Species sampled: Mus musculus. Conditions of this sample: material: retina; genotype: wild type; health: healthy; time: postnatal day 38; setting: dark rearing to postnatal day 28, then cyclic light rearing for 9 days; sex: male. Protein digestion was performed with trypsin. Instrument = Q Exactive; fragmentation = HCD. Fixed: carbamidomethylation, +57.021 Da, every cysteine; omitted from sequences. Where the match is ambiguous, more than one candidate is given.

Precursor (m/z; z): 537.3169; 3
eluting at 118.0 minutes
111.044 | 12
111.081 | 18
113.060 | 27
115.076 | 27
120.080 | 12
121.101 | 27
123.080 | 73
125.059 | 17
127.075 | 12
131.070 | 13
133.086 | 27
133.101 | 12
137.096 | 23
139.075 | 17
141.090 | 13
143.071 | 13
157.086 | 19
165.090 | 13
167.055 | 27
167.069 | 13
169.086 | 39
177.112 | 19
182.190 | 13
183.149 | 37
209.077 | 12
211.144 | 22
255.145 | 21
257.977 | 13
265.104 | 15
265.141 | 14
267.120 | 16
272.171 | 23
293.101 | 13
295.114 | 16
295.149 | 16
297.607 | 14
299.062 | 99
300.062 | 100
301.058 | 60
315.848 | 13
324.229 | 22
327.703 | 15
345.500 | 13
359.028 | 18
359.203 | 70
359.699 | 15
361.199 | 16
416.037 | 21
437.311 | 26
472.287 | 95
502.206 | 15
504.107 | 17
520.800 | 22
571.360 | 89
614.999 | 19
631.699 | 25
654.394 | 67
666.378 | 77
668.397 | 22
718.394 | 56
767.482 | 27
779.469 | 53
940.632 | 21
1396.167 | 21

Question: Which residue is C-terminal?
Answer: It is arginine (R).

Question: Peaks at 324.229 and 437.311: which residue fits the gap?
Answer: Gap of 113.082 observed, consistent with residue mass 113.084 for leucine or isoleucine (L/I).

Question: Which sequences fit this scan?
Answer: PLLLNDLLM(+15.99)VLSPR
Match probability: 0.99

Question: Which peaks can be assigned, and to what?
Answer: y_4 472.287; y_5 571.360; b_6 666.378; y_3 359.203; y_6-CH4SO 654.394; y_6 718.394; b_7 779.469; a_2 183.149; y_7-CH4SO 767.482; b_4 437.311; y_2 272.171; b_2 211.144; b_3 324.229; y_2-NH3 255.145; y_6^2+ 359.699; y_6-CH4SO^2+ 327.703

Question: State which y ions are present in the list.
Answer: y2, y3, y4, y5 and y6.

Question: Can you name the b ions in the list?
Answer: b2, b3, b4, b6 and b7.

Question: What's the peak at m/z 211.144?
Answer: m/z 211.144: b_2, the first 2 residues (PL), charge 1+.